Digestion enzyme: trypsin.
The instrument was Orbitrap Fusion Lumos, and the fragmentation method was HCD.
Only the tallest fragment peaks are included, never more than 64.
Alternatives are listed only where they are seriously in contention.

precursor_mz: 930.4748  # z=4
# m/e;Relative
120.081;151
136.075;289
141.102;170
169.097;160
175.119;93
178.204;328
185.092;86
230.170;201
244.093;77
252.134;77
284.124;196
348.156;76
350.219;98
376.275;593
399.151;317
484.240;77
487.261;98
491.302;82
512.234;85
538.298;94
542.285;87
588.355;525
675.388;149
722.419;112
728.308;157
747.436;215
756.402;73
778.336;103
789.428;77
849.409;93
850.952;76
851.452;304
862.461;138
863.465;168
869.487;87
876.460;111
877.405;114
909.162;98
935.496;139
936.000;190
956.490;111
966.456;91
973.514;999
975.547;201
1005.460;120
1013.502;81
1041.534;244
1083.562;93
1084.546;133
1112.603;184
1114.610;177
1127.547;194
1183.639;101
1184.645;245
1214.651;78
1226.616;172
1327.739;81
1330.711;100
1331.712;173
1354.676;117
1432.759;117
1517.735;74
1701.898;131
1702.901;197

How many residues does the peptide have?
It contains 31 residues.

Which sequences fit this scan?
{"VLHPPPDQENVQYADLDFEAILLQPSNSPDK[TMT6plex]": "secure"}

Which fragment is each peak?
{"120.081": "immonium F", "136.075": "immonium Y", "185.092": "int. PS", "230.170": "intact tag", "244.093": "int. DQ", "348.156": "int. FEA", "350.219": "b3", "376.275": "y1", "487.261": "y7++", "491.302": "y2", "542.285": "y8-H2O++", "588.355": "y3", "675.388": "y4", "747.436": "y12-H2O++", "756.402": "b7", "789.428": "y5", "876.460": "y6", "956.490": "y7-NH3", "966.456": "b17++", "973.514": "y7", "1013.502": "b9", "1083.562": "y8-H2O", "1084.546": "y8-NH3", "1127.547": "b10", "1214.651": "y9", "1226.616": "b11", "1327.739": "y10", "1354.676": "b12", "1517.735": "b13"}